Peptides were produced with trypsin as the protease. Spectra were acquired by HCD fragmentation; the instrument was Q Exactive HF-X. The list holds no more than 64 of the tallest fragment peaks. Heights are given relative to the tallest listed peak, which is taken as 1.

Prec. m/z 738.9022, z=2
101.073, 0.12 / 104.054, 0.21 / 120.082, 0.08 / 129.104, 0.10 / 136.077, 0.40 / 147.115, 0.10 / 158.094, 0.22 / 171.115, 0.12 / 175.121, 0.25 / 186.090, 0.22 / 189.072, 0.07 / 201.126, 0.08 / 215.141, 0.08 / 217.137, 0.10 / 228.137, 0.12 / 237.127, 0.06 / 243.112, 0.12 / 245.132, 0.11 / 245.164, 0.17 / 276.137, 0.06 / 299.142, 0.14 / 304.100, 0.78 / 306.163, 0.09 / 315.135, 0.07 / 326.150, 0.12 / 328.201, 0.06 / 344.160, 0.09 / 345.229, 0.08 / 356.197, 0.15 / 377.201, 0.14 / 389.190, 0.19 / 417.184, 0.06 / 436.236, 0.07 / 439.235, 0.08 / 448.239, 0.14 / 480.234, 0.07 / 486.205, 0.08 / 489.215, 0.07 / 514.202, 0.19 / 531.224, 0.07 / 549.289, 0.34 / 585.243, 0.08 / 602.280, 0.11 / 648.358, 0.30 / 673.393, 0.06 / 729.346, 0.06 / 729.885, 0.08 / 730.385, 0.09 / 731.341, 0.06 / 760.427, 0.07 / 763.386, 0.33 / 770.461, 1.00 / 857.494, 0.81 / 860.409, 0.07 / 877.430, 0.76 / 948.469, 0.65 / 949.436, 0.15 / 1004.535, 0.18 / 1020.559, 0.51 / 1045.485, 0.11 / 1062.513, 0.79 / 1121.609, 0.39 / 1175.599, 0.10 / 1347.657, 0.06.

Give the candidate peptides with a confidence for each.
IGGQTYSPGSALGLR [confident]

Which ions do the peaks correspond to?
101.073 → imm. Q
136.077 → imm. Y
158.094 → y1-NH3
171.115 → b2
175.121 → y1
228.137 → b3
243.112 → int. GGQ
328.201 → y3-NH3
344.160 → int. GGQT
345.229 → y3
356.197 → b4
439.235 → b5-H2O
730.385 → precursor-NH3^2
770.461 → y8
857.494 → y9
1020.559 → y10
1121.609 → y11
Another precursor seems to contribute: MGDLNANDVTAAMR, 2+, precursor 739.85. Ions: b2 189.072, b3 304.100, y2 306.163, y3 377.201, b4 417.184, y4 448.239, y5 549.289, y6 648.358, y7 763.386, y8 877.430, y9 948.469, y10 1062.513, y11 1175.599, y13 1347.657